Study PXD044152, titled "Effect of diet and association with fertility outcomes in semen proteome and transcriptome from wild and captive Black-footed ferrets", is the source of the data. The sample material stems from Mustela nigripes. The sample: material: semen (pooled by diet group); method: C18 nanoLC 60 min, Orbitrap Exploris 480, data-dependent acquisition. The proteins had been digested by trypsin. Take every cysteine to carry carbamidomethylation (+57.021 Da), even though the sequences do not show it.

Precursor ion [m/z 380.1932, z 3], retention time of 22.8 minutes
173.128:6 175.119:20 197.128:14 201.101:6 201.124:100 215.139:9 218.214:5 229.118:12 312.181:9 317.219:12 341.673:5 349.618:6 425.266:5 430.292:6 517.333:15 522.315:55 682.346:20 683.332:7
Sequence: DIDLCPLHR, 0.99
Mods: only the fixed ones
Molecular formula: C48H79N15O15S
Calculated mass: 1137.5601 Da
Share of listed intensity explained: 72%
Cleavages seen: 6 of 8
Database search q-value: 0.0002
Protein: Inactive serine protease 54 (PRSS54, A0A8U0TB70)
Precursor neutral mass: 1137.558 Da
Order not fixed by the main ion series: D1-I2, D3-L4
Assignments:
| m/z | ion |
|---|---|
| 175.119 | y1 |
| 201.124 | a2 |
| 229.118 | b2 |
| 312.181 | y2 |
| 341.673 | y5 2+ |
| 425.266 | y3 |
| 522.315 | y4 |
| 682.346 | y5 |